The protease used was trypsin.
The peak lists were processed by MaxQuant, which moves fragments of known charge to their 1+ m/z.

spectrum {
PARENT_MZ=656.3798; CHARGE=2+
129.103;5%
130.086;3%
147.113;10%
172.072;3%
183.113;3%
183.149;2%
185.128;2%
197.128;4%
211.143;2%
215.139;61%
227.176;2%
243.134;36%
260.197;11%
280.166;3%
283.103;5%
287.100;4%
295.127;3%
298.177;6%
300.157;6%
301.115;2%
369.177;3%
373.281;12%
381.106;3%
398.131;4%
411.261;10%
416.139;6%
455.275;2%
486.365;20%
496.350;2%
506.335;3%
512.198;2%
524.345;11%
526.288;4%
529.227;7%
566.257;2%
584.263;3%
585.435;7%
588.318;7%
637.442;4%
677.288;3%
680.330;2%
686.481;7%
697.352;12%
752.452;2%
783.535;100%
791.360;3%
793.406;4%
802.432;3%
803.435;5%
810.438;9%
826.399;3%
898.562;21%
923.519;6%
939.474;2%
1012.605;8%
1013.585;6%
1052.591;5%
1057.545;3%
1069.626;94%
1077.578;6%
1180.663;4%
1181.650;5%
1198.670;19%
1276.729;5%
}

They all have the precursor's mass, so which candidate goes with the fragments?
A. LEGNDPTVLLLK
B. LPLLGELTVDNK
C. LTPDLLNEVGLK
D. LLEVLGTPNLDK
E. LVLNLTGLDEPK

A

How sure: confident, 99%
Explained peaks:
mz,ion
129.10,y1-H2O
130.09,y1-NH3
147.11,y1
172.07,internal GN
215.14,a2
227.18,internal LL
243.13,b2
260.20,y2
280.17,internal PTV-H2O
283.10,internal EGN-H2O
287.10,internal GND
298.18,internal PTV
300.16,b3
301.12,internal EGN
373.28,y3
411.26,internal PTVL
416.14,internal EGND
486.37,y4
512.20,b5-NH3
524.35,internal PTVLL
529.23,b5
585.44,y5
686.48,y6
783.54,y7
826.40,b8
898.56,y8
939.47,b9
1012.61,y9
1052.59,y10-NH3
1069.63,y10
1180.66,y11-H2O
1181.65,y11-NH3
1198.67,y11